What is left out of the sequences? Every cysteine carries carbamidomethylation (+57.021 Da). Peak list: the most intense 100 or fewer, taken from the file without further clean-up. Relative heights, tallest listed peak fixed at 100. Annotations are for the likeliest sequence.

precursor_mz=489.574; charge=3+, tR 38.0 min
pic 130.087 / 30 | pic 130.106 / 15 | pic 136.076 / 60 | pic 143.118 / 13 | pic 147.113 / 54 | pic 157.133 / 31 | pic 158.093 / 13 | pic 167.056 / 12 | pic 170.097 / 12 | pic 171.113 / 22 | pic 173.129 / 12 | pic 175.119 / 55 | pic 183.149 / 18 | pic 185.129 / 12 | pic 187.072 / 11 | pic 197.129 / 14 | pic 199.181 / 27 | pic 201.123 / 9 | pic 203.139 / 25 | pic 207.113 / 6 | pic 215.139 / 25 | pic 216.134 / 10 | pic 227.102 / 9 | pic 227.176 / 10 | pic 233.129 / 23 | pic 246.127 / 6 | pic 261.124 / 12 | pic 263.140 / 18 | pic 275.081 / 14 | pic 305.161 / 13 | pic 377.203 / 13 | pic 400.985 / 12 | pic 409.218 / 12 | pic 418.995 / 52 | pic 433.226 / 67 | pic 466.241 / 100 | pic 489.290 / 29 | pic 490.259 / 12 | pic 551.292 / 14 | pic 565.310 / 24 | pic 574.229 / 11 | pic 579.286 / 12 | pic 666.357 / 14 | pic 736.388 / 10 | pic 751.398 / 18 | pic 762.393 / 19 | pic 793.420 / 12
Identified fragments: 175.12 is y_1 | 409.22 is y_3 | 466.24 is y_4 | 565.31 is y_5 | 666.36 is y_6 | 171.11 is b_2 | 574.23 is b_5 | 158.09 is y_1-NH3 | 305.16 is y_2-NH3 | 762.39 is y_7-H2O | 143.12 is a_2
Proposed sequence: LGENCINTVGSFR
Confidence: confident, 99%
Modified residues: only the fixed ones
Chemical formula: C61H99N19O21S
Matched intensity: 29%
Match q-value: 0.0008
Protein match: Fibulin-1 (FBLN1, A0A3Q2GXX5)
Taxon: Equus caballus
Measured neutral mass: 1465.700 Da

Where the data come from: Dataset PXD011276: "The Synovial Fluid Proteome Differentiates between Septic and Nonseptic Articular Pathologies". Sample organism: Equus caballus. Experimental condition: material: synovial fluid; health: healthy; collection: post mortem, abattoir; extract: ProteoMiner low-abundance protein enrichment, on-bead tryptic digest. The digesting enzyme was trypsin. Mass spectrometer: Q Exactive.